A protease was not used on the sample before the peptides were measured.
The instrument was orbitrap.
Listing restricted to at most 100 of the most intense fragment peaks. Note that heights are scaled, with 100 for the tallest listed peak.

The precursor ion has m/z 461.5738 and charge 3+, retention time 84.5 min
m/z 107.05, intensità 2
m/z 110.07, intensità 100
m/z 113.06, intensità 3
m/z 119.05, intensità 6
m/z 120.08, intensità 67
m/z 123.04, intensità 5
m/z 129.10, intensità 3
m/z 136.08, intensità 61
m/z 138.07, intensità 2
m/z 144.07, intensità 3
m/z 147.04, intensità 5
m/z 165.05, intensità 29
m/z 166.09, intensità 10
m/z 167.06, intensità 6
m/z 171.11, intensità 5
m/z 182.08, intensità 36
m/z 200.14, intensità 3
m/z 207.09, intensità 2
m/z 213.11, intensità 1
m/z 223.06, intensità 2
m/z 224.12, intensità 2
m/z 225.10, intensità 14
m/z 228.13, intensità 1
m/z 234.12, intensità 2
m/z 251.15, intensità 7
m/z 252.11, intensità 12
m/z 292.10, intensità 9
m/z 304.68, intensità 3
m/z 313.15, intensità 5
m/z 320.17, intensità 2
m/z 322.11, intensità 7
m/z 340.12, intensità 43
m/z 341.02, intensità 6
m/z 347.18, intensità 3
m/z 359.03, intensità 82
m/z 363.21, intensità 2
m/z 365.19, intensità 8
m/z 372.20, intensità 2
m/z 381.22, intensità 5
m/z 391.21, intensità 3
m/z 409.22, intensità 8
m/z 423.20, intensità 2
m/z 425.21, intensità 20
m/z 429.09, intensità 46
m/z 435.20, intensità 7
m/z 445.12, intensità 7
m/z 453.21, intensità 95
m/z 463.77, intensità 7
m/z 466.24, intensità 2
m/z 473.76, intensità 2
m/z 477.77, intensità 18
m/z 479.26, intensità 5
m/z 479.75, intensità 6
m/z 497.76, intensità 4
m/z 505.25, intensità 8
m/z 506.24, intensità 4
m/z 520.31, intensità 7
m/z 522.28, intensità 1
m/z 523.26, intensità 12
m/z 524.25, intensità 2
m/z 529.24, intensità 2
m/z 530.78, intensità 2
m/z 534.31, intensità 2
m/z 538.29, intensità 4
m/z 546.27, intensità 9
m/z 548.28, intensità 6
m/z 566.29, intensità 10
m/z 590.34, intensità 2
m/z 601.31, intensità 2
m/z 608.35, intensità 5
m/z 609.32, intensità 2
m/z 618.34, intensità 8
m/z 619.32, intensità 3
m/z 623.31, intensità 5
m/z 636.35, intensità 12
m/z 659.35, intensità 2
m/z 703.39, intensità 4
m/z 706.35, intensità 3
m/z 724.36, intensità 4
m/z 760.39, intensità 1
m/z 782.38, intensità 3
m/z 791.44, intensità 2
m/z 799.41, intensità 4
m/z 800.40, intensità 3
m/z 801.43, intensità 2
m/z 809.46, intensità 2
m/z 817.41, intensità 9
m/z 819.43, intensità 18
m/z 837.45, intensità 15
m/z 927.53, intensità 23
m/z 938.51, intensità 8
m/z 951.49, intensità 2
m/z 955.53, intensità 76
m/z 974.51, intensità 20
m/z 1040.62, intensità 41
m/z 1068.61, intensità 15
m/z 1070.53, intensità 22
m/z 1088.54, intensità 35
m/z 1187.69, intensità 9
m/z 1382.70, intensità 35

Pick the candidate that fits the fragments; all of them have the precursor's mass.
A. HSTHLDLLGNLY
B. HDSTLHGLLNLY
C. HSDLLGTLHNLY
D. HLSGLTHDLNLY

It is C, HSDLLGTLHNLY. Per candidate, the matched b and y ions number 6 for A, 6 for B, 15 for C and 8 for D.

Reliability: 0.99
Peak assignments: 110.07: imm H, 136.08: imm Y, 171.11: internal LG, 182.08: y1, 200.14: internal NL-CO, 207.09: b2-H2O, 224.12: internal HN-CO, 225.10: b2, 228.13: internal NL, 251.15: internal LH, 252.11: internal HN, 322.11: b3-H2O, 340.12: b3, 365.19: internal LHN, 409.22: internal GTLH, 425.21: a4, 435.20: b4-H2O, 453.21: b4, 466.24: internal TLHN, 529.24: y4-NH3, 546.27: y4, 548.28: b5-H2O, 566.29: b5, 601.31: b11^2, 623.31: b6, 659.35: y5, 706.35: b7-H2O, 724.36: b7, 760.39: y6, 799.41: y7-H2O, 800.40: y7-NH3, 817.41: y7, 819.43: b8-H2O, 837.45: b8, 974.51: b9, 1070.53: b10-H2O, 1088.54: b10, 1382.70: p